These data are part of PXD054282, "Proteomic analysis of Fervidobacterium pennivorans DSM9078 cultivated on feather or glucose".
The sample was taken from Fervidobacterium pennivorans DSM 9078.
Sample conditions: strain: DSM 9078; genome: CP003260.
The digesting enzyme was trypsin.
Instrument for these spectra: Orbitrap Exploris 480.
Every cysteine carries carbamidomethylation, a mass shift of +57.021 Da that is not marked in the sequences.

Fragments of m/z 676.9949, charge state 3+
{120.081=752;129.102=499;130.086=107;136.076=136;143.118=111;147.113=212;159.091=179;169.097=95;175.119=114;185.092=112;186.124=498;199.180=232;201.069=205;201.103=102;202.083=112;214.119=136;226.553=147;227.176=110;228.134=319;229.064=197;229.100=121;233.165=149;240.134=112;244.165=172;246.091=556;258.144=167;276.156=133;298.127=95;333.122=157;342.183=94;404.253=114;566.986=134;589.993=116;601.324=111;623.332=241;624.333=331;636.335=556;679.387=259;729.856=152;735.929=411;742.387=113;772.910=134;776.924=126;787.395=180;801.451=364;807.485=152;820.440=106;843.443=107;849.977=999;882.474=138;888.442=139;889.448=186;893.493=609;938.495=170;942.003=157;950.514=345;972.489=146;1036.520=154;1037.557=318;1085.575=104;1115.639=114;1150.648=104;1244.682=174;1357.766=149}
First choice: LNVEDPEM[+15.9949]LEEIFHAAR (probable, 85%)
Chemical formula: C88H137N23O30S | Explained intensity: 13% | Bond coverage: 7 of 16 | Species: Fervidobacterium pennivorans | Neutral mass: 2027.963 Da
Labelled peaks:
{120.081=752 [Imm-F];129.102=499 [?];130.086=107 [?];136.076=136 [?];143.118=111 [?];147.113=212 [?];159.091=179 [?];169.097=95 [?];175.119=114 [y1];185.092=112 [?];186.124=498 [?];199.180=232 [?];201.069=205 [?];201.103=102 [?];202.083=112 [?];214.119=136 [?];226.553=147 [?];227.176=110 [?];228.134=319 [b2];229.064=197 [?];229.100=121 [?];233.165=149 [?];240.134=112 [?];244.165=172 [?];246.091=556 [?];258.144=167 [?];276.156=133 [?];298.127=95 [?];333.122=157 [?];342.183=94 [?];404.253=114 [?];566.986=134 [?];589.993=116 [?];601.324=111 [y5];623.332=241 [?];624.333=331 [?];636.335=556 [?];679.387=259 [?];729.856=152 [y12^2+];735.929=411 [?];742.387=113 [?];772.910=134 [?];776.924=126 [?];787.395=180 [?];801.451=364 [?];807.485=152 [?];820.440=106 [?];843.443=107 [y7];849.977=999 [?];882.474=138 [?];888.442=139 [?];889.448=186 [?];893.493=609 [?];938.495=170 [?];942.003=157 [?];950.514=345 [?];972.489=146 [y8];1036.520=154 [?];1037.557=318 [?];1085.575=104 [y9];1115.639=114 [?];1150.648=104 [?];1244.682=174 [?];1357.766=149 [?]}